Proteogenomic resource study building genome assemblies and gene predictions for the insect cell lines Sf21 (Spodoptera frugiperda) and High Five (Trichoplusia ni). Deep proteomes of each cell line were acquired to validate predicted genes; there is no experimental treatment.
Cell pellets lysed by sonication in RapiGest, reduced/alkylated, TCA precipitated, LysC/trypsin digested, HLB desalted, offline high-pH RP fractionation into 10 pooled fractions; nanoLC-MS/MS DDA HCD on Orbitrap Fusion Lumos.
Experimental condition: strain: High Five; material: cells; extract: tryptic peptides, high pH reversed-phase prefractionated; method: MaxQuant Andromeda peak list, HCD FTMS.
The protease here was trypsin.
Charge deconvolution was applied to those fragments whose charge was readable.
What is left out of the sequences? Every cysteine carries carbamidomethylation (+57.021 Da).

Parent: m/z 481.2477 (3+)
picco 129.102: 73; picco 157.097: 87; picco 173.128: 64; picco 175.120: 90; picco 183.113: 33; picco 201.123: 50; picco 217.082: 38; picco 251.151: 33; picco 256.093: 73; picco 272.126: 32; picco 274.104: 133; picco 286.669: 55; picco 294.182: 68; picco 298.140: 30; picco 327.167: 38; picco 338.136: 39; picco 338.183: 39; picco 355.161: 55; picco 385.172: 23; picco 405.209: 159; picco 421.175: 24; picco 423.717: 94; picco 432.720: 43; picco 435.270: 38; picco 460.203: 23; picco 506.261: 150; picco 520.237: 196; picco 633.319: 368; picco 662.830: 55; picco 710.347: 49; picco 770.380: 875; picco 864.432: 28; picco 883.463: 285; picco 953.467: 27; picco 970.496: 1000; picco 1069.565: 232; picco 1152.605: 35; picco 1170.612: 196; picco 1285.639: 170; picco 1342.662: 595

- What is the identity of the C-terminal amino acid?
  Arginine, symbol R.

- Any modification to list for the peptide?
  Nope.

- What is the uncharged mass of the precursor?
  In daltons, 1440.721, from (m/z − 1.00728) × 3.

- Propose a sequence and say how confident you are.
  VGDTVSLHIDTER, firm, 99%

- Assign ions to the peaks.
  129.102 a2; 157.097 b2; 173.128 int(TV-CO); 175.120 y1; 183.113 int(TV-H2O); 201.123 int(TV); 217.082 int(DT); 251.151 int(LH); 256.093 int(GDT-H2O); 272.126 b3; 274.104 int(GDT); 338.183 int(SLH); 355.161 b4-H2O; 405.209 y3; 520.237 y4; 633.319 y5; 662.830 y12-H2O++; 770.380 y6; 883.463 y7; 953.467 y8-NH3; 970.496 y8; 1069.565 y9; 1152.605 y10-H2O; 1170.612 y10; 1285.639 y11; 1342.662 y12